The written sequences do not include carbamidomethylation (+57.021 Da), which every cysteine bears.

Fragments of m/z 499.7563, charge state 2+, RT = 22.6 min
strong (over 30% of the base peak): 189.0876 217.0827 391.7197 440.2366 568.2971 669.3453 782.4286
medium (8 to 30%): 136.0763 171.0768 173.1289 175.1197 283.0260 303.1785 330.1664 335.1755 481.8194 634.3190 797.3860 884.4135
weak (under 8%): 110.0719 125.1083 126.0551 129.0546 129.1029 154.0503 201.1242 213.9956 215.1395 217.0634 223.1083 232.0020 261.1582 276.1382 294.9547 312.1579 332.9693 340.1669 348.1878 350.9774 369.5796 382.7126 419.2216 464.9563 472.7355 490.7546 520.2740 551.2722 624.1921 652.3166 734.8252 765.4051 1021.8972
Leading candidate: SQ(deam)LTQHQR
Match confidence: 99%
Calculated mass: 997.4941 Da; Precursor error: +3.9 ppm; Backbone bonds with an ion: 6 of 7; Stretches of unproven order: S1-Q2
Labelled peaks: imm(H) at 110.0719, y1 at 175.1197, a2 at 189.0876, LT internal at 215.1395, b2 at 217.0827, y4-NH3²⁺ at 276.1382, y2 at 303.1785, b3-H2O at 312.1579, b3 at 330.1664, y5²⁺ at 335.1755, y6-H2O²⁺ at 382.7126, y6²⁺ at 391.7197, y3 at 440.2366, prec-H2O²⁺ at 490.7546, y4-NH3 at 551.2722, y4 at 568.2971, y5-NH3 at 652.3166, y5 at 669.3453, y6-NH3 at 765.4051, y6 at 782.4286

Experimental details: Organism: Homo sapiens. Fragmentation mode: HCD.